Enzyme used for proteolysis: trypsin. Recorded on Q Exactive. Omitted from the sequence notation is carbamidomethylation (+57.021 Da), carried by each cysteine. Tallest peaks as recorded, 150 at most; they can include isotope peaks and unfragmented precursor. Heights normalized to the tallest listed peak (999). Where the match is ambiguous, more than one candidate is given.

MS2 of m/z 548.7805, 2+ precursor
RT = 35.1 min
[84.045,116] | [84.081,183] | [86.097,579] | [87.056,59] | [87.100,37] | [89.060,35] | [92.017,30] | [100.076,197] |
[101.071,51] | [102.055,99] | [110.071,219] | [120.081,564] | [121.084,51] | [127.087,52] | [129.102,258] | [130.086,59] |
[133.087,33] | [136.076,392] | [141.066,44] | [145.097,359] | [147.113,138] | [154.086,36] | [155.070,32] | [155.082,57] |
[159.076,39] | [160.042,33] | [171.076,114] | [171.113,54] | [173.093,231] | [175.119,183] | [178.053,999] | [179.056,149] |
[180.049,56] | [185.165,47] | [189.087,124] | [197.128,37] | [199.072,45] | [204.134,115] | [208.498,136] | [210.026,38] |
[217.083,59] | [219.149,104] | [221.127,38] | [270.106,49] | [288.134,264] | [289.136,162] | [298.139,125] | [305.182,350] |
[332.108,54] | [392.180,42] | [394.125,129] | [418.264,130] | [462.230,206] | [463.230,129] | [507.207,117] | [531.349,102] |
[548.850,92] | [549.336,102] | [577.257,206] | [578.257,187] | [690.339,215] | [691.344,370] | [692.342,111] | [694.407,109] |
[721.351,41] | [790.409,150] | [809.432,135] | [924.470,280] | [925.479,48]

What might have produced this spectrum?
ATDDYLITGK
Probability: 99%

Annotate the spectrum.
immonium K-NH3: 84.081
immonium L/I: 86.097
immonium L/I isotope: 87.100
y1-H2O: 129.102
y1-NH3: 130.086
immonium Y: 136.076
a2: 145.097
y1: 147.113
b2-H2O: 155.082
b2: 173.093
y2: 204.134
b3-H2O: 270.106
y3: 305.182
internal TDD: 332.108
internal DYL: 392.180
internal DDY: 394.125
y4: 418.264
internal DDYL: 507.207
y5: 531.349
y6: 694.407
y7: 809.432
y8: 924.470
y8 isotope: 925.479